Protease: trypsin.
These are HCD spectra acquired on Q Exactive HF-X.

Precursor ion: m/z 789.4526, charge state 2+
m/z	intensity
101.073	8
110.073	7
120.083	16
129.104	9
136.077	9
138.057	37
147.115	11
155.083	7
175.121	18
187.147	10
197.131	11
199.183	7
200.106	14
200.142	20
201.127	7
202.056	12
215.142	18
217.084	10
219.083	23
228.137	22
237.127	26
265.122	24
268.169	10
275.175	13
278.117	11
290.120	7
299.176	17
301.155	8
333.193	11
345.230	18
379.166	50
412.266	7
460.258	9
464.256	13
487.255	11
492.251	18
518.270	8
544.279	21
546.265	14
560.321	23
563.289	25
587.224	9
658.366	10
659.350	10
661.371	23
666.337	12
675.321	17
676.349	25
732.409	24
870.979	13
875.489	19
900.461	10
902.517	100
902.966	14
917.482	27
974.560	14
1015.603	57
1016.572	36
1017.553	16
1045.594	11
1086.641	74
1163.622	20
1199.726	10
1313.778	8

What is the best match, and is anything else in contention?
TYNIAILGATGAVGTR - very likely

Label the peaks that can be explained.
902.517 (y10); 1086.641 (y12); 1015.603 (y11); 379.166 (b3); 237.127 (a2); 563.289 (b5); 265.122 (b2); 732.409 (y8); 661.371 (y7); 560.321 (y6); 228.137 (internal NI); 200.142 (internal NI-CO); 492.251 (b4); 175.121 (y1); 299.176 (internal NIA); 546.265 (b5-NH3); 464.256 (a4); 278.117 (internal YN); 333.193 (y3); 1199.726 (y13); 659.350 (b6-NH3); 658.366 (b6-H2O); 136.077 (imm(Y)); 1313.778 (y14); 301.155 (internal ATGA)

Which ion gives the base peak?
m/z 902.517: y10, the last 10 residues (LGATGAVGTR), charge 1+.

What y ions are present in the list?
y1, y3, y6, y7, y8, y10, y11, y12, y13 and y14.

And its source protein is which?
Aspartate-semialdehyde dehydrogenase (asd, A0AB35G063, Leuconostoc gelidum), residues 5 to 20 (shared; other genes: 1).